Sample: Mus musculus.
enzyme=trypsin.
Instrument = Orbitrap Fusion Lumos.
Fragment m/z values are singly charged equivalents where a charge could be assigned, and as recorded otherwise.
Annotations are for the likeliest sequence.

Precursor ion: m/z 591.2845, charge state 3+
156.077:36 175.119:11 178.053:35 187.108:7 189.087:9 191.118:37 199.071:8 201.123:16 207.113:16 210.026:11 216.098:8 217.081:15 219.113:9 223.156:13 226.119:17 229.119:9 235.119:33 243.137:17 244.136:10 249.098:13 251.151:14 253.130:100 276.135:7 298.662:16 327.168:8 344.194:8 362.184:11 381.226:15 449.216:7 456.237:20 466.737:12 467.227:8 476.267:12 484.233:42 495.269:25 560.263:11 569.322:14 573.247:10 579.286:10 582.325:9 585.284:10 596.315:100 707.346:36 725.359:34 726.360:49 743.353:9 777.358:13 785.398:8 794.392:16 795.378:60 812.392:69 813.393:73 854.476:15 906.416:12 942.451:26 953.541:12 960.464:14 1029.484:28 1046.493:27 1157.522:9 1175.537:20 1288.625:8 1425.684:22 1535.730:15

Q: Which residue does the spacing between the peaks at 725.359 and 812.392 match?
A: Difference 87.033, in line with serine (S) (residue mass 87.032).

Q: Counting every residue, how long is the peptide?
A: 15 amino acid residues.

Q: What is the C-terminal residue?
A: Histidine, i.e. H.

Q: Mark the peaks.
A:
m/z 156.077: y1 +H
m/z 253.130: y2 +P
m/z 381.226: y3 +K
m/z 191.118: y3 2+
m/z 495.269: y4 +N
m/z 596.315: y5 +T
m/z 298.662: y5 2+
m/z 725.359: y6 +E
m/z 812.392: y7 +S
m/z 1046.493: y9 +SF
m/z 1175.537: y10 +E
m/z 1288.625: y11 +I
m/z 1425.684: y12 +H
m/z 219.113: b2 +AF
m/z 484.233: b4 +QH
m/z 726.360: b6 +IE
m/z 813.393: b7 +S
m/z 960.464: b8 +F
m/z 235.119: y2-H2O
m/z 579.286: y5-NH3
m/z 707.346: y6-H2O
m/z 794.392: y7-H2O
m/z 1157.522: y10-H2O
m/z 1535.730: y13-H2O
m/z 795.378: b7-H2O
m/z 942.451: b8-H2O
m/z 1029.484: b9-H2O
m/z 456.237: a4
m/z 785.398: a7
m/z 585.284: p-H2O 3+
m/z 189.087: int(ES-CO)
m/z 199.071: int(ES-H2O)
m/z 216.098: int(TN)
m/z 217.081: int(ES)
m/z 223.156: int(HI-CO)
m/z 243.137: int(IE)
m/z 251.151: int(HI)
m/z 276.135: int(FQ)
m/z 344.194: int(TNK)
m/z 467.227: int(HIES)

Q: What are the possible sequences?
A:
1) AFQHIESFSETNKPH: very strong, 99%

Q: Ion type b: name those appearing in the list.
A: b2, b4, b6, b7 and b8.